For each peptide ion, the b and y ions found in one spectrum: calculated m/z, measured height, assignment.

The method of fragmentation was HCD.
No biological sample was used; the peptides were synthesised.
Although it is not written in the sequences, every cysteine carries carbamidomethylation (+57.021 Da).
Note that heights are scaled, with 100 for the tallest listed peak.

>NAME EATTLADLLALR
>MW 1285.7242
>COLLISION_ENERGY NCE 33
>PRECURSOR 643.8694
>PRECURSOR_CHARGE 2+
mass,RelativeIntensity,ion
771.472,100,y7
884.556,42,y8
700.435,42,y6
985.604,27,y9
585.408,25,y5
1086.652,16,y10
359.240,15,y3
175.119,15,y1
201.087,15,b2
472.324,14,y4
288.203,6,y2
302.135,4,b3
$$$$

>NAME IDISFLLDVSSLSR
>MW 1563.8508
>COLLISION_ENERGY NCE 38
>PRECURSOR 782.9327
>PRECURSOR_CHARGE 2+
mass,RelativeIntensity,ion
989.563,100,y9
876.479,98,y8
648.367,94,y6
763.394,71,y7
1223.663,65,y11
229.118,58,b2
1136.631,51,y10
175.119,47,y1
549.299,27,y5
342.202,22,b3
576.303,11,b5
462.267,9,y4
429.234,7,b4
$$$$

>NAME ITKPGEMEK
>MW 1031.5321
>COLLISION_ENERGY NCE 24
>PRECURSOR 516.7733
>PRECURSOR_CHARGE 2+
mass,RelativeIntensity,ion
690.313,100,y6
409.707,35,y7(2+)
818.408,30,y7
460.231,21,y8(2+)
215.139,15,b2
919.455,14,y8
147.113,7,y1
407.196,4,y3
$$$$